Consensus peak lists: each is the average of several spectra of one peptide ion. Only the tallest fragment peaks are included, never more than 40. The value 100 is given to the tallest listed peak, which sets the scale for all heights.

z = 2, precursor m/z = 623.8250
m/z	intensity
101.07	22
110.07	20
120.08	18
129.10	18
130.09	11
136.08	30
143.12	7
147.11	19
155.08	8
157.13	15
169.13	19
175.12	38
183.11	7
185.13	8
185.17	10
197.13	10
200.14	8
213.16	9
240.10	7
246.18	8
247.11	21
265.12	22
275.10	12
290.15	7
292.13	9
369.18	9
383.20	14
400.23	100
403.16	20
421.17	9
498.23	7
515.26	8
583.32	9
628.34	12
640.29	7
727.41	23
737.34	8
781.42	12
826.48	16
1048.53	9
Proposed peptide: EYQVVIDPQR [secure, 99%]
Mods: none
Formula: C55H87N15O18
Protein match: Cation efflux system protein CusA (cusA, P38054)
Residues whose order the peaks leave open: E1-Q3, P8-Q9
Fragment ions:
y1: 175.12
y3: 400.23
y4: 515.26
y5: 628.34
y6: 727.41
y7: 826.48
b3: 421.17
y3-NH3: 383.20
y4-NH3: 498.23
b2-H2O: 275.10
b3-H2O: 403.16
a2: 265.12
int. VI-CO: 185.17
int. VI: 213.16
int. YQ: 292.13
imm. Q: 101.07
imm. Y: 136.08

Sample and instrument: The analysed material came from Escherichia coli. Fragmentation was done with HCD.